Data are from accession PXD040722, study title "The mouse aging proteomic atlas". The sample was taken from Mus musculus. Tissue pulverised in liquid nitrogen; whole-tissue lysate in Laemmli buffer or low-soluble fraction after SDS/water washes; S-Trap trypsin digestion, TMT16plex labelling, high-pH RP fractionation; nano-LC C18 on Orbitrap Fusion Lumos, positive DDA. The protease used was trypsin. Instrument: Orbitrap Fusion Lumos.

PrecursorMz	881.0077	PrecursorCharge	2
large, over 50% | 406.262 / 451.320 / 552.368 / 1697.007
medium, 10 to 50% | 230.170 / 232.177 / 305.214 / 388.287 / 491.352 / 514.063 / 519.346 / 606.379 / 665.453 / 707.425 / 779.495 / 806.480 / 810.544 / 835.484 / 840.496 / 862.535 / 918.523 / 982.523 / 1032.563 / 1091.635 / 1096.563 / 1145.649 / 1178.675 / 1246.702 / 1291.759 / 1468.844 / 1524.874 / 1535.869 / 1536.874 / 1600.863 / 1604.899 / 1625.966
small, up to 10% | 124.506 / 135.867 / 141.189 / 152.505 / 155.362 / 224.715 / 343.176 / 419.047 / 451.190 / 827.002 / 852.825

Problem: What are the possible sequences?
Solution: [TMTpro]-TLSTQM[Oxidation]NITK[TMTpro] (prob. 0.99)

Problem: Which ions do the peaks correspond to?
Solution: 552.368 is y2+ | 451.320 is y1+ | 406.262 is b1+ | 519.346 is b2+ | 606.379 is b3+ | 1032.563 is b7-CH4SO+ | 835.484 is b5+ | 305.214 is intact tag | 1145.649 is b8-CH4SO+ | 779.495 is y4+ | 665.453 is y3+ | 1178.675 is y8-CH4SO+ | 707.425 is b4+ | 862.535 is y5-CH4SO+ | 1091.635 is y7-CH4SO+ | 1291.759 is y9-CH4SO+ | 918.523 is b6-CH4SO+ | 491.352 is a2+ | 1246.702 is b9-CH4SO+ | 982.523 is b6+ | 1096.563 is b7+